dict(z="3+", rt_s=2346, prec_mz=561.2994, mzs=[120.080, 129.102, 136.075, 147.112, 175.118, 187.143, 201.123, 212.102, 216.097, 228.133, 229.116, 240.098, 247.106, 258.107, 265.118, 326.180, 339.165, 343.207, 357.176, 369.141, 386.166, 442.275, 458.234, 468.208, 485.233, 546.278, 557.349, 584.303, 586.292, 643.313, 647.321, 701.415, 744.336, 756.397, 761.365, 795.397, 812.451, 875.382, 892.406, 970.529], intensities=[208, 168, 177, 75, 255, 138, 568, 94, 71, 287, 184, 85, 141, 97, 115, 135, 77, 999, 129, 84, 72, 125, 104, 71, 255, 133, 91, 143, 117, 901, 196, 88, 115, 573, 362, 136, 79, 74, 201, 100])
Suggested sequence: VQEQVQTLLGQDPAR, probability 0.99
Calculated monoisotopic mass: 1680.8795 Da
Error: -1.9 ppm
Explained intensity: 57%
Observed mass: 1680.876 Da
Peak identities: 175.118 [y1] | 228.133 [b2] | 240.098 [internal-QE-H2O] | 258.107 [internal-QE] | 326.180 [y3-NH3] | 339.165 [b3-H2O] | 343.207 [y3] | 357.176 [b3] | 386.166 [internal-QEQ] | 458.234 [y4] | 468.208 [b4-NH3] | 485.233 [b4] | 584.303 [b5] | 586.292 [y5] | 643.313 [y6] | 756.397 [y7] | 795.397 [b7-H2O] | 970.529 [y9]
Probably co-isolated: DLMNTANWR [z=2] - 229.116 [b2] | 546.278 [y4] | 647.321 [y5] | 761.365 [y6] | 892.406 [y7]

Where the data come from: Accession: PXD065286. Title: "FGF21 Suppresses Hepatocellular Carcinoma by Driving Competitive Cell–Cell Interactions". This sample is of Canis lupus familiaris origin. Sample details: strain: MDCK; material: cells; genotype: FLAG-tagged ASK1 stable expression with tetracycline-inducible Scrib shRNA; extract: biotin switch, anti-FLAG immunoprecipitation of ASK1, trypsin digest. Digest: trypsin. Data acquired on Q Exactive.